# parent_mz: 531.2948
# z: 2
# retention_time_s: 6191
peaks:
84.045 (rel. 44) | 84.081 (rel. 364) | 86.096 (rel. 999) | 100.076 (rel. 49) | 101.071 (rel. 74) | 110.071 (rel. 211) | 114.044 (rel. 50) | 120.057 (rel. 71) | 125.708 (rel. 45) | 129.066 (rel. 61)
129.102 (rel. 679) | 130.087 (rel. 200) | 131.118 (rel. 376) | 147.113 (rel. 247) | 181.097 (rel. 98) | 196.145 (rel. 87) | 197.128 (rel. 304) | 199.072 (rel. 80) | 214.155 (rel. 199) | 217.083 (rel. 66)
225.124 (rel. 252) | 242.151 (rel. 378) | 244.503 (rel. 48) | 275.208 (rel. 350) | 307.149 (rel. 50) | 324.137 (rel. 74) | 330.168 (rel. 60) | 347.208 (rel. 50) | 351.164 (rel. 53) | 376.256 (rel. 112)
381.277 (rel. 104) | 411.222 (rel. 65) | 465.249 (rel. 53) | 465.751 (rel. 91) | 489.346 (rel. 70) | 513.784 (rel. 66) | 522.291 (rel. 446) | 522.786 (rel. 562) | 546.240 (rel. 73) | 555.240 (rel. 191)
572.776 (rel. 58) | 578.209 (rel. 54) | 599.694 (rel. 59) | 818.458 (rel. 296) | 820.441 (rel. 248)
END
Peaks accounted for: 147.113: y1, 275.208: y2, 376.256: y3, 489.346: y4, 820.441: y7, 242.151: b2, 129.102: y1-H2O, 130.087: y1-NH3, 225.124: b2-NH3, 555.240: b5-H2O, 101.071: a1, 214.155: a2, 522.291: precursor-H2O++, 522.786: precursor-NH3++, 199.072: internal SE-H2O, 217.083: internal SE, 330.168: internal SEI, 84.045: imm E-H2O, 84.081: imm K-NH3, 86.096: imm L/I
Candidate sequences:
- QLDSEITKK | firm
Modifications: none
Formula: C45H80N12O17
Error: -1.3 ppm
Explained intensity: 69%
Bonds covered: 5 of 8
From protein: DNA ligase (ligA, O25336)
Taxon: Helicobacter pylori
Measured neutral mass: 1060.575 Da
Stretches of unproven order: Q1-L2, D3-E5

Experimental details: Sample details: organism: Helicobacter pylori. Peptides were produced with trypsin as the protease.